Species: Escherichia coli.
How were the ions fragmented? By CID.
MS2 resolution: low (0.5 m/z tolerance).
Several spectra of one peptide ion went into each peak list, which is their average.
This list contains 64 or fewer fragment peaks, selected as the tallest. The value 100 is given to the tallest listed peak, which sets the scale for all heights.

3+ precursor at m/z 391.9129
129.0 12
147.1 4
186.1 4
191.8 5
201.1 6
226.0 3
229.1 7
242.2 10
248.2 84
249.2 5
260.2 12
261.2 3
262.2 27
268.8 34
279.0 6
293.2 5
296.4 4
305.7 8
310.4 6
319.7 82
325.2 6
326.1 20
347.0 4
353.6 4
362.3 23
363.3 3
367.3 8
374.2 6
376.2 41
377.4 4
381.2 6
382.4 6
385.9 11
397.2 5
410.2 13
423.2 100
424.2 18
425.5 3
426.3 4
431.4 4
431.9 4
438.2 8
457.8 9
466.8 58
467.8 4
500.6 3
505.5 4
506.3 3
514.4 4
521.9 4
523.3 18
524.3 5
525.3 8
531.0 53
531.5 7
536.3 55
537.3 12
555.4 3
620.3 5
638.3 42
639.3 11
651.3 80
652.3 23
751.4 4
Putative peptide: LKAPLDIYLK (0.99)
Molecular formula: C57H96N12O14 | Cleavages seen: 9 of 9 | Organism: Escherichia coli
Labelled peaks: {"y1-H2O": 129.0, "y1": 147.1, "b2": 242.2, "y2": 260.2, "b5^2": 262.2, "y4^2": 268.8, "b6^2": 319.7, "y5^2": 326.1, "b7-H2O^2": 367.3, "b7^2": 376.2, "precursor-H2O^3": 385.9, "b4": 410.2, "y3": 423.2, "y3 iso1": 424.2, "y7^2": 431.4, "b8^2 or y8-H2O^2": 457.8, "y8^2": 466.8, "b9^2": 514.4, "b5": 523.3, "b5 iso1": 524.3, "y9^2": 531.0, "y4": 536.3, "y4 iso1": 537.3, "b6-H2O": 620.3, "b6": 638.3, "b6 iso1": 639.3, "y5": 651.3, "y5 iso1": 652.3, "b7": 751.4}